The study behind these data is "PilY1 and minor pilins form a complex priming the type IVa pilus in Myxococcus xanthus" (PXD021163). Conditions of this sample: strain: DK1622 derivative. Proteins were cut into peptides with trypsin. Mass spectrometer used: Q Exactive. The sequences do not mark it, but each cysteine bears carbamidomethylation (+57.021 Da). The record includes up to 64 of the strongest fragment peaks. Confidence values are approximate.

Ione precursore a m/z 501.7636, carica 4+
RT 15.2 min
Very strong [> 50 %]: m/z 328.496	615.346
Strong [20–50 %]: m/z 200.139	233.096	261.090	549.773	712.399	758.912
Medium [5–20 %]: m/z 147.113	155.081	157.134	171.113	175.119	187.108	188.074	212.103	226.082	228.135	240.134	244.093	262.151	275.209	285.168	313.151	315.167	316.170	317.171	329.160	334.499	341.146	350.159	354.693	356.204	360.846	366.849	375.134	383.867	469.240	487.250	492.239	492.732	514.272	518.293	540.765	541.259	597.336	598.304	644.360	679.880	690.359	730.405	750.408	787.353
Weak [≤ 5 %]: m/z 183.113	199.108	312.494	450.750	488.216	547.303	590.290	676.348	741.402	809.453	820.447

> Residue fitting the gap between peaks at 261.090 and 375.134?
The separation is 114.044, consistent with asparagine (N) at residue mass 114.043.

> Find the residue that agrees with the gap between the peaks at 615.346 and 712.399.
Delta = 97.053; match: proline (P) (residue mass 97.053).

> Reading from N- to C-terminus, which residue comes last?
That is lysine (K).

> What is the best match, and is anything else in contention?
MENLGTAGARPPPPPGGEKK
Est. probability: 99%

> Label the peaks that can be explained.
615.35  y6
712.40  y7
549.77  b11^2
758.91  y16^2
233.10  a2
261.09  b2
200.14  internal NL-CO
644.36  y13^2
375.13  b3
341.15  internal PGGE
679.88  y14^2
469.24  internal PGGEK
492.24  b10-H2O^2
518.29  y5
275.21  y2
147.11  y1
285.17  internal GAR
171.11  internal LG
492.73  b10-NH3^2
155.08  internal PG
244.09  internal EN
541.26  b11-NH3^2
540.77  b11-H2O^2
228.14  internal NL
598.30  b12^2
730.41  y15^2
315.17  internal GEK
750.41  y16-NH3^2
356.20  internal AGAR
597.34  y6-H2O
226.08  internal EN-H2O
212.10  internal PGG
809.45  y8
488.22  b4

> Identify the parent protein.
Cell shape determination protein CcmA (MXAN_7475, Q1CVJ5), residues 131 to 150.

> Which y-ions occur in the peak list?
y1, y2, y5, y6, y7, y8, y13, y14, y15 and y16.